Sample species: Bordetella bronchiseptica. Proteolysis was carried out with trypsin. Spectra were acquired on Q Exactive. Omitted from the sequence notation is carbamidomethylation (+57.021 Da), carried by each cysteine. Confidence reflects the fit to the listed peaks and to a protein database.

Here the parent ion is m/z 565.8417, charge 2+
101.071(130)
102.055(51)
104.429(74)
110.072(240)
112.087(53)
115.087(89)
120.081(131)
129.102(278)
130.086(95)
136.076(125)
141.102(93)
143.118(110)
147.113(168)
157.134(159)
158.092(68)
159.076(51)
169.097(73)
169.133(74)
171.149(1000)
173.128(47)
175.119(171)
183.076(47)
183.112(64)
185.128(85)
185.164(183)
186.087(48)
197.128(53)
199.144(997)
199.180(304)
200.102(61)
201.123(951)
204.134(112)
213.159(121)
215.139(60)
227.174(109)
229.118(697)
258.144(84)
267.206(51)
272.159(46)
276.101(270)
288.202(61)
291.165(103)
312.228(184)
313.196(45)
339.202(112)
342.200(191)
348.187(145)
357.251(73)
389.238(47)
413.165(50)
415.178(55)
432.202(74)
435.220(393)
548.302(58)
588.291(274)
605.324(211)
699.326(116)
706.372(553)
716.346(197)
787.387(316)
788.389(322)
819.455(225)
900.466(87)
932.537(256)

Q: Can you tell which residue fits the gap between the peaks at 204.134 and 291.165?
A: Here the gap is 87.031, a match for serine (S) with its residue mass of 87.032.

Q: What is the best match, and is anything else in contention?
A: VVLITGISGSGK 0.99

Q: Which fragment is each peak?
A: [(147.11, "y1"), (204.13, "y2"), (291.17, "y3"), (348.19, "y4"), (435.22, "y5"), (548.30, "y6"), (605.32, "y7"), (706.37, "y8"), (819.46, "y9"), (932.54, "y10"), (199.14, "b2"), (312.23, "b3"), (129.10, "y1-H2O"), (130.09, "y1-NH3"), (171.15, "a2"), (159.08, "internal TG"), (173.13, "internal IS-CO"), (183.11, "internal IS-H2O"), (185.16, "internal VL-CO"), (197.13, "internal IT-H2O"), (199.18, "internal LI-CO"), (201.12, "internal IS"), (213.16, "internal VL"), (215.14, "internal IT"), (227.17, "internal LI"), (258.14, "internal GIS"), (272.16, "internal ITG")]

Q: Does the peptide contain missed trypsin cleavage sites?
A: None.

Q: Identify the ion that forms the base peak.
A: m/z 171.149 is assigned as a2, that is, the first 2 residues (VV), charge 1+, minus CO.

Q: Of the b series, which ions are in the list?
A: b2 and b3.

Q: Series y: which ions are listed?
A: y1, y2, y3, y4, y5, y6, y7, y8, y9 and y10.